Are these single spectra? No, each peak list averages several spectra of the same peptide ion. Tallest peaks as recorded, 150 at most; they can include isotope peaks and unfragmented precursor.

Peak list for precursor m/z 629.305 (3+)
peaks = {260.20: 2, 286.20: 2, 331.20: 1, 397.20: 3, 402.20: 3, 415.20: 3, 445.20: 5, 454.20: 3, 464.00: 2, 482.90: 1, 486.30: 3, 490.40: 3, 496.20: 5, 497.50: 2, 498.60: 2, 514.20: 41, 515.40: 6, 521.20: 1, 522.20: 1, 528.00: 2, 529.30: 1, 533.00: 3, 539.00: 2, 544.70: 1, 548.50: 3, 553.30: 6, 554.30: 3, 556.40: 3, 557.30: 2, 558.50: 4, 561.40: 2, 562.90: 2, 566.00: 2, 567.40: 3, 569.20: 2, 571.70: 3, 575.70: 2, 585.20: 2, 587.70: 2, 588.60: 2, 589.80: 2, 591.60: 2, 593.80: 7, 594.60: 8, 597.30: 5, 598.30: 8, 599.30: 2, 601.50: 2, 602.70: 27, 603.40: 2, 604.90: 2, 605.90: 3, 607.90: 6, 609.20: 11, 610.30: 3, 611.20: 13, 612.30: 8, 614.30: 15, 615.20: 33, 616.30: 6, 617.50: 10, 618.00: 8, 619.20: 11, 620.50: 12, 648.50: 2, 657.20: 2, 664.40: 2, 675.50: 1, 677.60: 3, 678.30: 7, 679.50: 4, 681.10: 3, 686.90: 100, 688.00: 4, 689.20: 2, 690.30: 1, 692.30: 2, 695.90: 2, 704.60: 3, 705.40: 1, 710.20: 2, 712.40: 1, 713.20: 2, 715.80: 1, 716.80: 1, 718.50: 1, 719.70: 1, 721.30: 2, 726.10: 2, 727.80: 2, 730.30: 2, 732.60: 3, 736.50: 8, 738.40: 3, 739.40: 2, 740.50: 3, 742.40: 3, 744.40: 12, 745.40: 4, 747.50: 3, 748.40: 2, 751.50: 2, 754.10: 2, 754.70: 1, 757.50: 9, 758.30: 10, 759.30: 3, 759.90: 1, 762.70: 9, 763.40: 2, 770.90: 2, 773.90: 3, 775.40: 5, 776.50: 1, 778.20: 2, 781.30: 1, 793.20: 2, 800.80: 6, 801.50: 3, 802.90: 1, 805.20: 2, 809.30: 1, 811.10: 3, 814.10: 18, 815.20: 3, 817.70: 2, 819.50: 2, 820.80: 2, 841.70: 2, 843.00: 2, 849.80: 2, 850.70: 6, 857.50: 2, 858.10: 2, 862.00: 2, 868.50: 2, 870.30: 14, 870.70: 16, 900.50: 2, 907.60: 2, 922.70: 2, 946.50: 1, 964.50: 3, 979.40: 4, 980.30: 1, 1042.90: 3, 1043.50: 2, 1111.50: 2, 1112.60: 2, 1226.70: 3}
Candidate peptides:
1. ADVEVTC(cam)FGYEGINAIK	99%
PTMs: carbamidomethylation on C7
Chemical formula: C83H128N20O28S
Theoretical neutral mass: 1884.8928 Da
Bond coverage: 8 of 16
Protein match: Eukaryotic translation initiation factor 2 subunit alpha (tif211, P56286)
Residues: 187-203
Organism: Schizosaccharomyces pombe
Residues whose order the peaks leave open: A1-E4, T6-C7, E11-A15
Peak labels: 260.20 is y2, 744.40 is y7, 964.50 is y9, 1111.50 is y10, 686.90 is y12²⁺, 415.20 is b4, 514.20 is b5, 775.40 is b7, 979.40 is b9, 814.10 is b15²⁺, 870.70 is b16²⁺, 598.30 is y6-NH3, 615.20 is y6 or b6, 599.30 is y6-NH3 M+1, 745.40 is y7 M+1, 776.50 is b7 M+1, 980.30 is b9 M+1, 1112.60 is y10 M+1

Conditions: Source organism: Schizosaccharomyces pombe. Ion dissociation was performed by CID. The fragment scans are low resolution (about ±0.5 m/z).